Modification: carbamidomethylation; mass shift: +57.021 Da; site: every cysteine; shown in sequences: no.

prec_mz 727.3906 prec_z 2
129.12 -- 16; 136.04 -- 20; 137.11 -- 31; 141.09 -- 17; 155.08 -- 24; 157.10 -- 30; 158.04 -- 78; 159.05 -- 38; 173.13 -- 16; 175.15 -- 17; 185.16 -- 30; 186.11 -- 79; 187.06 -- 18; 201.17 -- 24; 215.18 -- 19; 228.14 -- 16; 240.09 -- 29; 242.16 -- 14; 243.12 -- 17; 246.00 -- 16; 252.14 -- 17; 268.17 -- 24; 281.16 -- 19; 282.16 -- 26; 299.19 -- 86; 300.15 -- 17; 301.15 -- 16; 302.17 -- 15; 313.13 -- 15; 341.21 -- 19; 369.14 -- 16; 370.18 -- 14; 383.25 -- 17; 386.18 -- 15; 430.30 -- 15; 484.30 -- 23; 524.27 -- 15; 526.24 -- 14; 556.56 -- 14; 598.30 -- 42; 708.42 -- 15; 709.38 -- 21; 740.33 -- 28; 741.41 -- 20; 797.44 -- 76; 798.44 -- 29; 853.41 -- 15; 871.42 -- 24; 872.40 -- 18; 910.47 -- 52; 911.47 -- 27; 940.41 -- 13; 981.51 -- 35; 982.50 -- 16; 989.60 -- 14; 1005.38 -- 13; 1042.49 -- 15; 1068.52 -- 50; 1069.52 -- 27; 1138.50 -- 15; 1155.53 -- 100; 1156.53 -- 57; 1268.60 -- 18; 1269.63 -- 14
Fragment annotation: 155.08 y1 +K(+8) | 268.17 y2 +L | 383.25 y3 +D | 484.30 y4 +T | 598.30 y5 +N | 797.44 y7 +AQ | 910.47 y8 +L | 981.51 y9 +A | 1068.52 y10 +S | 1155.53 y11 +S | 1268.60 y12 +L | 186.11 b2 +NA | 299.19 b3 +L | 386.18 b4 +S | 137.11 y1-H2O | 709.38 y6-NH3 | 281.16 b3-H2O | 282.16 b3-NH3 | 369.14 b4-NH3 | 526.24 b6-H2O | 158.04 a2 | 798.44 y7 M+1 | 911.47 y8 M+1 | 982.50 y9 M+1 | 1069.52 y10 M+1 | 1156.53 y11 M+1 | 1269.63 y12 M+1
Matches: {"NALSSALAQNTDLK(+8)": "99%"}
Modified residues: a heavy SILAC label on K14
Share of listed intensity explained: 60%
Source protein: Oxysterol-binding protein-related protein 3 (OSBPL3, Q9H4L5)
Species: Homo sapiens
Observed mass: 1452.767 Da

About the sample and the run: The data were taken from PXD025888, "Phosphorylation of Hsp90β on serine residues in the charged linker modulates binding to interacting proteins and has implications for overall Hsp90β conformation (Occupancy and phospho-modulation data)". Sample organism: Homo sapiens. The instrument used was Orbitrap Fusion. Fragment tolerance: 0.5 m/z.